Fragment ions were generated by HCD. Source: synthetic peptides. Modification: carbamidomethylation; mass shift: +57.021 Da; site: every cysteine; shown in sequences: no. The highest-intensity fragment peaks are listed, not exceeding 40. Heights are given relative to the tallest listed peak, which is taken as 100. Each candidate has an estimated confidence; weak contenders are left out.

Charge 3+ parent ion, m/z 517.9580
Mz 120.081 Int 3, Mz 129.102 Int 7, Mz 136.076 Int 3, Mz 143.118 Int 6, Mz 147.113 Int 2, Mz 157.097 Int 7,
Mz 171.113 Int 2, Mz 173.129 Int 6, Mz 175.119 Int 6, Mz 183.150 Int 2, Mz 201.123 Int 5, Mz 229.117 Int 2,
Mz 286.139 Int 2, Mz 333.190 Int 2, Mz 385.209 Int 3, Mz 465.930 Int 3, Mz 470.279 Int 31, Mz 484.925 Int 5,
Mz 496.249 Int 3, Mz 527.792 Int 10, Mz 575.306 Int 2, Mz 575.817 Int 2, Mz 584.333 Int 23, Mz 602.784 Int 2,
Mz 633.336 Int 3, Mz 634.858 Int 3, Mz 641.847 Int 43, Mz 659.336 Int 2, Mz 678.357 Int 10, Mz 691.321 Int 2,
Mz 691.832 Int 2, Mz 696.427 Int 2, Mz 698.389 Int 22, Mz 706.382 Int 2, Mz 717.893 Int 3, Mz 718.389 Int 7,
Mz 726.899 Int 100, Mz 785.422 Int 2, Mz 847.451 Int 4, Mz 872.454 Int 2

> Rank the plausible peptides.
1. VGLDIDSRLIHSAR, confident, 99%

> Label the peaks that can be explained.
129.102 [a2]; 143.118 [int GL-28]; 157.097 [b2]; 171.113 [int GL]; 175.119 [y1]; 201.123 [int LD-28]; 229.117 [int LD]; 286.139 [int GLD]; 333.190 [y3]; 385.209 [b4]; 465.930 [y12^3]; 470.279 [y8^2]; 527.792 [y9^2]; 575.817 [y10-17^2]; 584.333 [y10^2]; 633.336 [y11-17^2]; 641.847 [y11^2]; 698.389 [y12^2]; 717.893 [y13-18^2]; 718.389 [y13-17^2]; 726.899 [y13^2]